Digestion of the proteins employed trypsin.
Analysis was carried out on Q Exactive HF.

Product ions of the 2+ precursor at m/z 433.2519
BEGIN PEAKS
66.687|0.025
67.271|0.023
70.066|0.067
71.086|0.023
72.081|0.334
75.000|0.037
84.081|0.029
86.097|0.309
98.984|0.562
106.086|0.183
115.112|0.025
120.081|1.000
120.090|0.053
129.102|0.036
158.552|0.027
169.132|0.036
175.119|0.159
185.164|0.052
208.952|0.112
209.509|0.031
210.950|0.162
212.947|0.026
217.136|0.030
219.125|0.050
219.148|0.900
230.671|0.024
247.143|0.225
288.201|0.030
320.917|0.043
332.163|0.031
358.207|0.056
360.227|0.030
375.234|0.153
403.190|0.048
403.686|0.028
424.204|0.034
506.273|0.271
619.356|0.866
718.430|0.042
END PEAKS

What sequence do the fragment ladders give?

Given a precursor m/z of 433.2519 and a charge of 2+, the neutral mass equals 864.489 Da.

For the y series, read from the C-terminus and start from water plus a proton (19.018):
y1 175.119: +156.101 = R
y2 288.201: +113.082 = L/I
y3 375.234: +87.033 = S
y4 506.273: +131.039 = M
y5 619.356: +113.083 = L/I
y6 718.430: +99.074 = V
Going from the last y ion to the whole peptide (MH+): 147.07 = F

Here is the b series, read from the N-terminus and starting from a proton (1.007):
b2 247.143: +246.136 = a gap that fits F + V (order open)
b3 360.227: +113.084 = L/I

Matched to FVLMSLR, 864.489 Da calc. The steps do not tell L from I, so the letters chosen there are not shown by the ladders.

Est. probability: 99%
Annotation: 120.081: imm. F; 219.148: a2+; 619.356: y5+; 72.081: imm. V; 86.097: imm. L/I; 506.273: y4+; 247.143: b2+; 175.119: y1+; 375.234: y3+; 358.207: y3-NH3+; 718.430: y6+; 332.163: internal LMS; 360.227: b3+; 288.201: y2+